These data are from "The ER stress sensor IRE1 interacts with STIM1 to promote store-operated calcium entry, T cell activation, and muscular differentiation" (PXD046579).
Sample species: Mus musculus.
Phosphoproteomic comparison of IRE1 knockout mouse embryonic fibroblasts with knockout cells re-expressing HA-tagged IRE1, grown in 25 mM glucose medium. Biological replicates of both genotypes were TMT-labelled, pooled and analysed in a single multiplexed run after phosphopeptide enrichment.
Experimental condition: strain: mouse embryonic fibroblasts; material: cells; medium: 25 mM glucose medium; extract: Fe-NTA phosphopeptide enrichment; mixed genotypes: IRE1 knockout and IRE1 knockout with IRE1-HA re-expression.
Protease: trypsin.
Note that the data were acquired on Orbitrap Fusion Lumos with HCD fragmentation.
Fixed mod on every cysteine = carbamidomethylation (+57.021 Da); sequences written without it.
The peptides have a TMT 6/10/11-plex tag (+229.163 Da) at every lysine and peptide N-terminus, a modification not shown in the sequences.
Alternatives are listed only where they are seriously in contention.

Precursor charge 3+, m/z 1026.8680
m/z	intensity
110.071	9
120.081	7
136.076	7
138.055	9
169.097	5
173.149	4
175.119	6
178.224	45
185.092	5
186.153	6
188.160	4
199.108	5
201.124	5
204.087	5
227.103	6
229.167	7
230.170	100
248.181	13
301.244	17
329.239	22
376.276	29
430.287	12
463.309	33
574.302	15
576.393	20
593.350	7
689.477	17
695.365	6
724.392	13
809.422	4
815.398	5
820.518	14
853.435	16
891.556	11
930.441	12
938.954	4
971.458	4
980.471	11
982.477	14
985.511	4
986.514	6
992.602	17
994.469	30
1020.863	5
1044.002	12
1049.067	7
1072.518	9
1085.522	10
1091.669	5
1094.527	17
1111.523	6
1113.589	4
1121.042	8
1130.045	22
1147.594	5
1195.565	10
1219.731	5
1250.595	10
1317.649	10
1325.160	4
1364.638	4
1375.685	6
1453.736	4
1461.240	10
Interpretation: VTYMEEERNFTTEQVTAMLLSK
Estimated confidence: confident, 99%
Modified residues: only the fixed ones; Elemental formula: C129[13C]8H222N30[15N]2O43S2; Monoisotopic mass: 3077.5819 Da; Intensity explained: 71%; Bonds covered: 17 of 21; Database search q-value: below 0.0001; Protein's organism: Mus musculus; Measured neutral mass: 3077.582 Da
Peak labels: Imm-F = 120.081; Imm-Y = 136.076; int. VT = 201.124; tag ion = 230.170; a1 = 301.244; b1 = 329.239; y1 = 376.276; b2 = 430.287; y2 = 463.309; y3 = 576.393; b3 = 593.350; y4 = 689.477; b4 = 724.392; b11 2+ = 815.398; y5 = 820.518; b5 = 853.435; y6 = 891.556; b13 2+ = 930.441; b6 = 982.477; y7 = 992.602; b14 2+ = 994.469; precursor-H2O 3+ = 1020.863; b15 2+ = 1044.002; y16 2+ = 1049.067; b16-H2O 2+ = 1085.522; y8 = 1091.669; b16 2+ = 1094.527; b7 = 1111.523; y17 2+ = 1113.589; b17-H2O 2+ = 1121.042; b17 2+ = 1130.045; b18 2+ = 1195.565; y9 = 1219.731; b8-NH3 = 1250.595; y20 2+ = 1325.160; b9-NH3 = 1364.638; y21 2+ = 1375.685